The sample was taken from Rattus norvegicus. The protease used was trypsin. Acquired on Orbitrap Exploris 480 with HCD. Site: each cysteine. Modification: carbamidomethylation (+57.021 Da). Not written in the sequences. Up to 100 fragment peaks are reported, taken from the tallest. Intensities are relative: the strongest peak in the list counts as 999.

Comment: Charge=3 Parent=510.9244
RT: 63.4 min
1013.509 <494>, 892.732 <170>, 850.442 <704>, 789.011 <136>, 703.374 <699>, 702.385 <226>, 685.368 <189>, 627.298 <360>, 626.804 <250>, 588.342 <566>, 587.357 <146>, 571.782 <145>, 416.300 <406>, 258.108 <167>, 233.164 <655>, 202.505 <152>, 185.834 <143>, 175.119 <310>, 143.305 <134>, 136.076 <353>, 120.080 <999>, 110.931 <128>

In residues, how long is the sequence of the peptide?
The peptide is 12 residues long.

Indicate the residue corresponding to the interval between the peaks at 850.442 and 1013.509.
The spacing comes out at 163.067. That corresponds to tyrosine (Y), residue mass 163.063.

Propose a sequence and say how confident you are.
  FLQEYFDGN[Deamidated]LKR (prob. 98%)

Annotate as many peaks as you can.
120.080 [F immonium]; 136.076 [Y immonium]; 175.119 [y1]; 233.164 [a2]; 258.108 [int QE]; 416.300 [y3]; 571.782 [y9++]; 588.342 [y5]; 626.804 [y10-H2O++]; 627.298 [y10-NH3++]; 685.368 [y6-H2O]; 703.374 [y6]; 850.442 [y7]; 1013.509 [y8]

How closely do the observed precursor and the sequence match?
The deviation from the calculated m/z of 510.9244 is 0.0 ppm.

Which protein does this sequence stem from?
Protein disulfide-isomerase A3 (Pdia3, P11598), residues 352 to 363.